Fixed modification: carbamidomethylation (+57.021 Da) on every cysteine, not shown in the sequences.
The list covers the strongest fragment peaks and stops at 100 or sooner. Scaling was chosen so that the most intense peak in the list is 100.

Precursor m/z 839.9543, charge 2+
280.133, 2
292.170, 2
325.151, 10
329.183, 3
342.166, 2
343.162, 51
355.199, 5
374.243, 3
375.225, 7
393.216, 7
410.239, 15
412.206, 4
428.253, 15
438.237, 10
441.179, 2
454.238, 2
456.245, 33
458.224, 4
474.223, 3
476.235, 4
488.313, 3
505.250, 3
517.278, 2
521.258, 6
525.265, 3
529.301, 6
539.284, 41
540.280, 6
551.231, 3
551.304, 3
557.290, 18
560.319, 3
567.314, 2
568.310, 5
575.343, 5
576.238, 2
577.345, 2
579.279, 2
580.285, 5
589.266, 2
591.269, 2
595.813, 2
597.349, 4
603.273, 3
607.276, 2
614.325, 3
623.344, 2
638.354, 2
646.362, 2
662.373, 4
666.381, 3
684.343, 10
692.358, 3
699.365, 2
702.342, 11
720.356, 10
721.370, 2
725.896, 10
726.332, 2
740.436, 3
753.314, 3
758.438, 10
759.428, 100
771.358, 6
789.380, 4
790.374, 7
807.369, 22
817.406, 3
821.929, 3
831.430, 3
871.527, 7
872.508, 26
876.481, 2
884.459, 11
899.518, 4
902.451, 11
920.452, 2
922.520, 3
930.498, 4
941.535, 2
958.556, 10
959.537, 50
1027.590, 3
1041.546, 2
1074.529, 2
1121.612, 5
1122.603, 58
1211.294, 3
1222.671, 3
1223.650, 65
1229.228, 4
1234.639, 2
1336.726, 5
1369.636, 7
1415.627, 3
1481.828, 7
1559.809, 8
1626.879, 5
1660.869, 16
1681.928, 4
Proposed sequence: EVNITYSLPSSLVQ(deam)K 0.98
Modifications: deamidation on Q14; Formula: C75H123N17O26; Mass error: +6.9 ppm; Explained intensity: 64%; Bond coverage: 11 of 14; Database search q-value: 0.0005; Order not fixed by the main ion series: E1-V2, V13-K15
Fragment assignments: y3 (375.225) | y4 (488.313) | y5 (575.343) | y6 (662.373) | y7 (759.428) | y8 (872.508) | y9 (959.537) | y10 (1122.603) | y11 (1223.650) | y12 (1336.726) | y13++ (725.896) | b3 (343.162) | b4 (456.245) | b5 (557.290) | b6 (720.356) | y8-NH3++ (428.253) | y9-H2O (941.535) | b3-H2O (325.151) | b4-H2O (438.237) | b5-H2O (539.284) | b6-H2O (702.342) | b7-H2O (789.380) | b7-NH3 (790.374) | b8-H2O (902.451) | a5 (529.301) | a6 (692.358) | precursor-NH3++ (831.430) | internal NIT (329.183)

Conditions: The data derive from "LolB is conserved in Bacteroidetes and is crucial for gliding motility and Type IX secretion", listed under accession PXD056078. In terms of species, the sample is from Flavobacterium johnsoniae. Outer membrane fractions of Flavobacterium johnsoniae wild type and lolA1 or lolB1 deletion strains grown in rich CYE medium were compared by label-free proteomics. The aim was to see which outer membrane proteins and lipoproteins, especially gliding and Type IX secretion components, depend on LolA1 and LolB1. Protease used: trypsin. Acquired on timsTOF Pro.